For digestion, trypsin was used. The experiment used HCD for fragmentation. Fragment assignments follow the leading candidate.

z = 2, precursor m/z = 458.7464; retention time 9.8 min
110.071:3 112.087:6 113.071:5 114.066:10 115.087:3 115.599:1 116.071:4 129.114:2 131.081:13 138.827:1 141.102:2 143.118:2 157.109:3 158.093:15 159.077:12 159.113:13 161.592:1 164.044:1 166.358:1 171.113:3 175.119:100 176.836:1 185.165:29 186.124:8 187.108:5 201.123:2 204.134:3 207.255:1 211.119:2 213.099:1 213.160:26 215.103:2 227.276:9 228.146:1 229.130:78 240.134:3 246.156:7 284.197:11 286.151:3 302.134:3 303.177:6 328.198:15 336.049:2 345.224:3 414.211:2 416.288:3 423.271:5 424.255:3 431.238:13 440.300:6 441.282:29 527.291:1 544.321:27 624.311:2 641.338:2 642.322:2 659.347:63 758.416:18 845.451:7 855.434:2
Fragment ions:
- y(1)+, 175.119
- y(2)+, 303.177
- y(3)+, 431.238
- y(4)+, 544.321
- y(5)+, 659.347
- y(6)+, 758.416
- y(7)+, 845.451
- b(2)+, 159.077
- y(1)-H2O+, 157.109
- y(1)-NH3+, 158.093
- y(2)-NH3+, 286.151
- y(3)-NH3+, 414.211
- y(4)-NH3+, 527.291
- y(5)-H2O+, 641.338
- y(5)-NH3+, 642.322
- b(3)-H2O+, 240.134
- a(2)+, 131.081
- int. SV-CO, 159.113
- int. SV, 187.108
- int. VD, 215.103
- int. SVD, 302.134
- R-NH3 immonium, 112.087
- R immonium, 129.114
Peptide call: ASVDLQQR
Assignment confidence: 0.99
Modified residues: none | Molecular formula: C37H65N13O14 | Monoisotopic mass: 915.4774 Da | Mass error: +0.9 ppm | Bonds covered: 7 of 7 | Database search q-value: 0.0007 | Cleavage: one end was not made by the enzyme | Residues whose order the peaks leave open: none